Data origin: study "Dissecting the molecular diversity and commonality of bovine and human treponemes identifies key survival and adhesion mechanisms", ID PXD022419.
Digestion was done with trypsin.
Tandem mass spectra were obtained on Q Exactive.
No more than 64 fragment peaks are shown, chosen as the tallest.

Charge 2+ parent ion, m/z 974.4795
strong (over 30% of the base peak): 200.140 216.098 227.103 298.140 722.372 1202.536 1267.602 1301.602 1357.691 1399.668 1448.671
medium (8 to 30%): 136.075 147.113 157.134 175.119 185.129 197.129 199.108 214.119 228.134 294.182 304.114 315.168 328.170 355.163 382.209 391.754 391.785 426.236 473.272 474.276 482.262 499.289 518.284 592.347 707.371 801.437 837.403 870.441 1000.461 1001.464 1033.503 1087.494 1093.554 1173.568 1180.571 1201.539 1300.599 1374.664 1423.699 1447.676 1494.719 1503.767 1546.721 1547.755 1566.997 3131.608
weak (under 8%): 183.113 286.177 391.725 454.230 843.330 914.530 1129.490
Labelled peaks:
- y1, 147.113
- y2, 294.182
- y5, 592.347
- y6, 707.371
- y7, 870.441
- y8, 1033.503
- y9, 1180.571
- y10, 1267.602
- y12, 1423.699
- y13, 1494.719
- b2, 228.134
- b4, 454.230
- a2, 200.140
- a4, 426.236
- PEA internal, 298.140
- AGVS internal, 315.168
- PEAG internal, 355.163
- Y immonium, 136.075
Rank 1: NLPEAGVSFYYDNAIFK, probability 0.99
Theoretical neutral mass: 1946.9414 Da | Intensity explained: 30% | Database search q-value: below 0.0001 | Measured neutral mass: 1946.944 Da | Residues whose order the peaks leave open: N1-L2, P3-E4, G6-V7, N13-I15